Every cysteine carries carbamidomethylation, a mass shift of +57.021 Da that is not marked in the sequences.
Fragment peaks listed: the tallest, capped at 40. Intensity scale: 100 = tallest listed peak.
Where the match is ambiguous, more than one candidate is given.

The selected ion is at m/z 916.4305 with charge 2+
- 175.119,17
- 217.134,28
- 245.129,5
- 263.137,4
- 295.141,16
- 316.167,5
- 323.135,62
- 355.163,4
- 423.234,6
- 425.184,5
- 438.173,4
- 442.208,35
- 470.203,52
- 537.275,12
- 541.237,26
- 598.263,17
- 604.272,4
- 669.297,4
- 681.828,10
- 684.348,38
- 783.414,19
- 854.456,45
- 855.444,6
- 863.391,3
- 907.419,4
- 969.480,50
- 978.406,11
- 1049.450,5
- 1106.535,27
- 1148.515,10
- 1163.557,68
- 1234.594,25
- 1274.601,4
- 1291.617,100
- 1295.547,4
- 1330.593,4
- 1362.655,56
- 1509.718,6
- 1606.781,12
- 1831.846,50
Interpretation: [Gln->pyro-Glu]-QNPFAGAGHDAVFNTFR (confidence 99%)
Molecular formula: C83H114N24O24; Error: +1.5 ppm; Matched intensity: 96%; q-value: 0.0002; Measured neutral mass: 1830.846 Da
Fragment ions:
| m/z | ion |
|---|---|
| 175.119 | y1 +R |
| 423.234 | y3 +TF |
| 537.275 | y4 +N |
| 684.348 | y5 +F |
| 783.414 | y6 +V |
| 854.456 | y7 +A |
| 969.480 | y8 +D |
| 1106.535 | y9 +H |
| 1163.557 | y10 +G |
| 1234.594 | y11 +A |
| 1291.617 | y12 +G |
| 1362.655 | y13 +A |
| 681.828 | y13++ |
| 1509.718 | y14 +F |
| 1606.781 | y15 +P |
| 323.135 | b3 +[Gln->pyro-Glu]-QNP |
| 470.203 | b4 +F |
| 541.237 | b5 +A |
| 598.263 | b6 +G |
| 669.297 | b7 +A |
| 863.391 | b9 +GH |
| 978.406 | b10 +D |
| 1049.450 | b11 +A |
| 1148.515 | b12 +V |
| 1274.601 | y12-NH3 |
| 295.141 | a3 |
| 442.208 | a4 |
| 907.419 | precursor-H2O++ |
| 1831.846 | precursor |
| 217.134 | int(PF-CO) |
| 245.129 | int(PF) |
| 316.167 | int(PFA) |

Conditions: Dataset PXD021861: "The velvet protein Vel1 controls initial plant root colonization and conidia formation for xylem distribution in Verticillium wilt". Sample source (organism): Verticillium dahliae JR2. Experimental condition: strain: JR2; material: mycelium; medium: potato dextrose medium; time: 72 h growth; extract: GFP-Trap affinity pull-down. The digestion used trypsin. Note that the instrument was Q Exactive HF. Note that fragments of known charge are reported as if singly charged.